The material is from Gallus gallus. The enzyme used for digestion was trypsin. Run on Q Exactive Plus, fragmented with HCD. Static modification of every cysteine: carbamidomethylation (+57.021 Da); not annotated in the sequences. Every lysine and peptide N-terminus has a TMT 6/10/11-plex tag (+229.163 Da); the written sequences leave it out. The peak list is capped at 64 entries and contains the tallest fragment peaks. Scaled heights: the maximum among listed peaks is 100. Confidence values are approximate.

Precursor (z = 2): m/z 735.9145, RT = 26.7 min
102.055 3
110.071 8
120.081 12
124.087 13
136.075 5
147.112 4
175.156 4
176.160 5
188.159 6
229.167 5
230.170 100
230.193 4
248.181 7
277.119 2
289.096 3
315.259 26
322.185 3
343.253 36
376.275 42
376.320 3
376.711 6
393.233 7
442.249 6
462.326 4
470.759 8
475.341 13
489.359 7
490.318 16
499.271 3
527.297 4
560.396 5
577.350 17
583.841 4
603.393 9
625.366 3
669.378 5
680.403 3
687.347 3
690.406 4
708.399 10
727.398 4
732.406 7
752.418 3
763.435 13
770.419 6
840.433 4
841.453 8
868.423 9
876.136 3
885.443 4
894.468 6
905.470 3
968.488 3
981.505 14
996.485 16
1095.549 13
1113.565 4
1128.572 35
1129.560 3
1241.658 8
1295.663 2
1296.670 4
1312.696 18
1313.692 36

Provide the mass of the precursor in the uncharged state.
Computed: 1469.814 Da. Method: (m/z − 1.00728) × 2.

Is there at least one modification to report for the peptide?
No, there is none to report.

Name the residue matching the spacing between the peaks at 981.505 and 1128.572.
Spacing 147.067 -> phenylalanine (F), residue mass 147.068.

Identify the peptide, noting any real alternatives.
  IFSMCQVK (confident)

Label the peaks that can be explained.
y(1) at 376.275, y(2) at 475.341, y(3) at 603.393, y(4) at 763.435, y(5) at 894.468, y(6) at 981.505, y(7) at 1128.572, b(1) at 343.253, b(2) at 490.318, b(3) at 577.350, b(4) at 708.399, b(5) at 868.423, b(6) at 996.485, b(7) at 1095.549, a(1) at 315.259, a(2) at 462.326, a(4) at 680.403, a(5) at 840.433, a(6) at 968.488, precursor-NH3 2+ at 727.398, int(CQ) at 289.096, imm(F) at 120.081, cleaved tag at 230.170
Likely also present: GPDGLTAFEATDNQAIK/3 at m/z 736.06, with y(2) at 489.359, b(3) at 499.271, y(3) at 560.396, b(5) at 669.378, b(6) at 770.419